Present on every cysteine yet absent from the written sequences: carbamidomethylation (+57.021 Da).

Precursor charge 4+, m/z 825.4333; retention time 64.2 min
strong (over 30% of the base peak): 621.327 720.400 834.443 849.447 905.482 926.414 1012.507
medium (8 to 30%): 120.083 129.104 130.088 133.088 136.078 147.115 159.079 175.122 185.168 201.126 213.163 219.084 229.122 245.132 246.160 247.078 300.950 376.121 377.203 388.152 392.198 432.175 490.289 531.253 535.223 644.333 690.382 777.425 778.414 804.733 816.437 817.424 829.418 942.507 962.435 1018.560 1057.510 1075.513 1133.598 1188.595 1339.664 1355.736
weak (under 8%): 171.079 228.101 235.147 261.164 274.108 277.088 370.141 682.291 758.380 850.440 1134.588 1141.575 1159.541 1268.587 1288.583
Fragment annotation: {"120.083": "F immonium", "129.104": "y1-H2O", "130.088": "y1-NH3", "147.115": "y1", "159.079": "b2", "185.168": "int(VI-CO)", "201.126": "int(EV-CO)", "213.163": "int(VI)", "228.101": "b3-H2O", "229.122": "int(EV)", "245.132": "int(PF)", "274.108": "int(SGE)", "432.175": "b5", "531.253": "b6", "644.333": "b7", "690.382": "y6", "758.380": "b8", "777.425": "y7", "816.437": "y8-H2O", "817.424": "y8-NH3", "829.418": "b9", "834.443": "y8", "905.482": "y9", "942.507": "b10", "1018.560": "y10", "1133.598": "y11", "1134.588": "y22-H2O++", "1355.736": "b14"}
ID: ASSGEVINAIADKVPFFFGGSADLAGSNNTTIK (90%)
Modifications: none | Molecular formula: C146H228N38O49 | Monoisotopic mass: 3297.6517 Da | Explained intensity: 51% | Cleavages seen: 15 of 32 | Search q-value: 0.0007 | Source protein: Transketolase (tkt, A0A1D2K664) | Location: 357-389 | Organism: Brochothrix thermosphacta | Neutral mass: 3297.704 Da
Further peaks fit a co-eluting peptide: DMELDKETLLEM[+15.9949]YEVMLMAR (3+, m/z 826.07): y1 175.122, y2 246.160, b2 247.078, b3 376.121, y3 377.203, y4 490.289, y5 621.327, y6 720.400, y7 849.447, y8 1012.507, b9 1075.513, y9 1159.541, b10 1188.595

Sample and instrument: Experimental condition: material: bacterial cells; medium: meat simulation medium; time: exponential growth phase. The digesting enzyme was trypsin. Mass spectrometer Q Exactive HF-X, fragmentation HCD.